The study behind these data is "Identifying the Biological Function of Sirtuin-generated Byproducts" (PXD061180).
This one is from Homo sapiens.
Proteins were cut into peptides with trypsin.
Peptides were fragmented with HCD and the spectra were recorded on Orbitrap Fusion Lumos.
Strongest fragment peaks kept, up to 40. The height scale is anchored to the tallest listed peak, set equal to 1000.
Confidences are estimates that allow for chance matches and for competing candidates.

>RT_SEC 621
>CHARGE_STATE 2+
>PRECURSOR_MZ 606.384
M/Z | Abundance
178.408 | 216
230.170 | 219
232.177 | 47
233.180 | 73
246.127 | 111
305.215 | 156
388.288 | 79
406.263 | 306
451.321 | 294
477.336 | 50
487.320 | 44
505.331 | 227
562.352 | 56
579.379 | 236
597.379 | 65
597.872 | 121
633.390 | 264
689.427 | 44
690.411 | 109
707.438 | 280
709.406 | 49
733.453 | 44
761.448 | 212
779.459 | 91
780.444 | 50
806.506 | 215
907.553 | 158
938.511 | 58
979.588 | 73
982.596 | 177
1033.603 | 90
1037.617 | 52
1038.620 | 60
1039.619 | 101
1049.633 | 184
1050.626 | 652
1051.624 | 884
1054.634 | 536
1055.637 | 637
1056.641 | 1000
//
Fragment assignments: 451.321 [y1+ +K[+304.2071]], 579.379 [y3+ +GA], 707.438 [y5+ +GA], 505.331 [b2+ +[+304.2071]-SL], 562.352 [b3+ +G], 633.390 [b4+ +A], 690.411 [b5+ +G], 761.448 [b6+ +A], 487.320 [b2-H2O+], 477.336 [a2+], 733.453 [a6+], 597.379 [precursor-H2O++], 597.872 [precursor-NH3++], 305.215 [intact tag]
Peptide matches:
1. [+304.2071]-SLGAGAK[+304.2071]: highly likely, 95%
Monoisotopic mass: 1210.7531 Da
Protein match: Nucleophosmin (NPM1, P06748)
Location: 48-54
Taxon: Homo sapiens
Precursor neutral mass: 1210.753 Da
Residues the ladder does not order: S1-L2